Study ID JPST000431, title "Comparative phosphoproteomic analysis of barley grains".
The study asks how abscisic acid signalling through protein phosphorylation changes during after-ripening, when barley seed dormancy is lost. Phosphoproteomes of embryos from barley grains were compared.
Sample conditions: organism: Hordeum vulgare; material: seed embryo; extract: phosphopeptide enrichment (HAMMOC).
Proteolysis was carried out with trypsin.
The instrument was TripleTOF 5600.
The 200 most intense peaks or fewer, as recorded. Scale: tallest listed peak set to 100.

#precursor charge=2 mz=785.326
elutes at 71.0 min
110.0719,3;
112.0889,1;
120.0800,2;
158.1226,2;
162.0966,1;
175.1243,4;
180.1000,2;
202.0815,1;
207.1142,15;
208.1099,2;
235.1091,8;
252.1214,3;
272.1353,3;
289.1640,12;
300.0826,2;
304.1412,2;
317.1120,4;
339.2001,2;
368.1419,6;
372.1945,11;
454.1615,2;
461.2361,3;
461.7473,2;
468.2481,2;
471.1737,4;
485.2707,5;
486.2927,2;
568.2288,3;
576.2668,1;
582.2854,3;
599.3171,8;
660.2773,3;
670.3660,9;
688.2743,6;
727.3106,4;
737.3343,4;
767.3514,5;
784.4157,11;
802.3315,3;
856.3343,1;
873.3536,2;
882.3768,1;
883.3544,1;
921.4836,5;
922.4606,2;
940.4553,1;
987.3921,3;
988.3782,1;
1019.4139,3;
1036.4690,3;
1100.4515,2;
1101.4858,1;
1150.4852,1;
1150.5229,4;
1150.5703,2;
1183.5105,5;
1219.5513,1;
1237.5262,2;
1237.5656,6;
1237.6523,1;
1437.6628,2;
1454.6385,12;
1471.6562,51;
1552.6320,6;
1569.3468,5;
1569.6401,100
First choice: SFSNDHNANLT(ph)NR
Confidence: 99%
Formula: C60H93N22O26P | Theoretical neutral mass: 1568.6369 Da | Bonds covered: 5 of 12 | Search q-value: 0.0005 | Observed mass: 1568.637 Da
Interpreted peaks:
110.0719,imm(H)
112.0889,imm(R-NH3)
120.0800,imm(F)
207.1142,a2
235.1091,b2
272.1353,y2-NH3
289.1640,y2
317.1120,SND internal
461.2361,y8-H3PO4 2+
660.2773,a6
670.3660,y6-H3PO4
688.2743,b6
856.3343,b8-NH3
873.3536,b8
882.3768,y7
987.3921,b9
1183.5105,b11-H3PO4
1237.5656,y11-H3PO4